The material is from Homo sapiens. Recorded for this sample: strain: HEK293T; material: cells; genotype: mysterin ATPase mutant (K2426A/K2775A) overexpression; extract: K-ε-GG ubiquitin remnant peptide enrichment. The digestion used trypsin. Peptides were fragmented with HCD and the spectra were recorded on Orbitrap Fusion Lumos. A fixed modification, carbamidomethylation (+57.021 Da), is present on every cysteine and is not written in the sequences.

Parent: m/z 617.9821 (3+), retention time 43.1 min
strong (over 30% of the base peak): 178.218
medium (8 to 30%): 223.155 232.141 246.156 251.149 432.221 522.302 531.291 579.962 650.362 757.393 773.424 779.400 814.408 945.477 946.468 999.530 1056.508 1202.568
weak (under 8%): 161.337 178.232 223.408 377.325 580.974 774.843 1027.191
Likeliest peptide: HLSIAQEQGDK[GG]VGEAR
How sure: 0.99
Other contenders: none
PTMs: a diglycine remnant of ubiquitin on K11; Calculated mass: 1850.9235 Da; Precursor error: +0.5 ppm; Matched intensity: 51%; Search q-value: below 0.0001; Organism: Homo sapiens; Observed mass: 1850.924 Da; Order not fixed by the main ion series: H1-L2, S3-A5, G9-D10, G13-E14, A15-R16
Peak annotations:
mz,ion
246.156,y2
432.221,y4
531.291,y5
773.424,y6
945.477,y8
1202.568,y10
251.149,b2
522.302,b5
650.362,b6
779.400,b7
1056.508,y9-NH3
946.468,b9-H2O
223.155,a2